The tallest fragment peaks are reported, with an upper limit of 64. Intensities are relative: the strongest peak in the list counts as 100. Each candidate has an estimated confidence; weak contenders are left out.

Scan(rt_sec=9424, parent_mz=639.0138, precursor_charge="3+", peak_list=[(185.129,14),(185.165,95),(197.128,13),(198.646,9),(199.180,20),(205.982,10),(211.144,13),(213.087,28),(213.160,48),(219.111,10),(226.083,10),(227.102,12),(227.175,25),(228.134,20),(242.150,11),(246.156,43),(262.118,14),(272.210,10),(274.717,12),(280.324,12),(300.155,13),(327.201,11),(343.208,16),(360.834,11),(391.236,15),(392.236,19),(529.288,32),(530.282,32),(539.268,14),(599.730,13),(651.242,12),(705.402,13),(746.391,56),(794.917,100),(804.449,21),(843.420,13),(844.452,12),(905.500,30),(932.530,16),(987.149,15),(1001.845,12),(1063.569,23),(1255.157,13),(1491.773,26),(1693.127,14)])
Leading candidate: VINPPDFNITFKWPAR
Posterior probability: 99%
Could also be: -
Modified residues: none | Elemental formula: C92H135N23O22 | Error: +2.3 ppm | Intensity explained: 60% | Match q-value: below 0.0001 | Precursor neutral mass: 1914.020 Da | Stretches of unproven order: V1-I2, P5-I9, F11-K12, A15-R16
Fragment matches: a2 = 185.165; int. PD = 213.087; b2 = 213.160; int. IN = 228.134; y2 = 246.156; int. FN = 262.118; b3 = 327.201; y3 = 343.208; y4 = 529.288; y13^3 = 530.282; y12^2 = 746.391; y13^2 = 794.917; y6 = 804.449; y14-NH3^2 = 843.420; y7 = 905.500; y12 = 1491.773

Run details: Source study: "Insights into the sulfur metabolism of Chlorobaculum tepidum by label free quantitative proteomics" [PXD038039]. Species: Chlorobaculum tepidum TLS. The sample: material: whole cell lysate; time: 40 hours post incubation. Proteolytic enzyme: trypsin. The experiment used HCD for fragmentation.